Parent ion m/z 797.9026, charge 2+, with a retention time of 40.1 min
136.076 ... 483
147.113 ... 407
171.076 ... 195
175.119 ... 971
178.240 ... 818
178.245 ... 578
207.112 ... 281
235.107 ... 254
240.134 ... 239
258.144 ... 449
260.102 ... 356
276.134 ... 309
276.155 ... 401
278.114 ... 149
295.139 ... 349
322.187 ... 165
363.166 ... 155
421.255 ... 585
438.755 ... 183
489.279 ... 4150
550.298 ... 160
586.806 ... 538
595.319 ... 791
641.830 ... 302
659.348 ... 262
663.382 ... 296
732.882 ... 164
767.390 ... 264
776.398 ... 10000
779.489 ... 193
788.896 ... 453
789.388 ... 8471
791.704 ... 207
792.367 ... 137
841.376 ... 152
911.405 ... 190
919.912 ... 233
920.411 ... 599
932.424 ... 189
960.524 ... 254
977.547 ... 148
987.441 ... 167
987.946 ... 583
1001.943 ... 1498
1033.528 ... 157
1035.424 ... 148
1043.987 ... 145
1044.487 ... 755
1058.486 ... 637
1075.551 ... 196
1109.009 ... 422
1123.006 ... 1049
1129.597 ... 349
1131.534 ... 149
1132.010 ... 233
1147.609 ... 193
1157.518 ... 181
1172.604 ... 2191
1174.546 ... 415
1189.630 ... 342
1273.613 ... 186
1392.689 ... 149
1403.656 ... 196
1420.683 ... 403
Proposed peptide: (+43.01)-SFQPDTGRIEVFR, 85%
Mods: carbamylation on the N-terminus | Molecular formula: C70H107N21O22 | Theoretical neutral mass: 1593.7900 Da | Precursor error: +0.4 ppm | Explained intensity: 49% | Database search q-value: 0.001 | Protein match: Pyruvate carboxylase, mitochondrial (PC, P11498) | Residues: 386-398 | Species: Homo sapiens | Measured neutral mass: 1593.791 Da
Fragment matches:
y1	175.119
y2	322.187
y3	421.255
y4	550.298
y5	663.382
y7^2+	438.755
y8	977.547
y8^2+	489.279
y10	1189.630
y10^2+	595.319
y11^2+	659.348
y12^2+	732.882
b2	278.114
b8	932.424
b10	1174.546
b11	1273.613
b12	1420.683
y8-17	960.524
y9-17	1075.551
y10-17	1172.604
y10-17^2+	586.806
b2-18	260.102
b10-17	1157.518
b12-17	1403.656
a12	1392.689
p-18^2+	788.896
p-17^2+	789.388
int. FQ	276.134

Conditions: The analysed material came from Homo sapiens. Sample details: material: post mortem brain cortex. Protease used: trypsin. Instrument and fragmentation method: Orbitrap Fusion Lumos, HCD.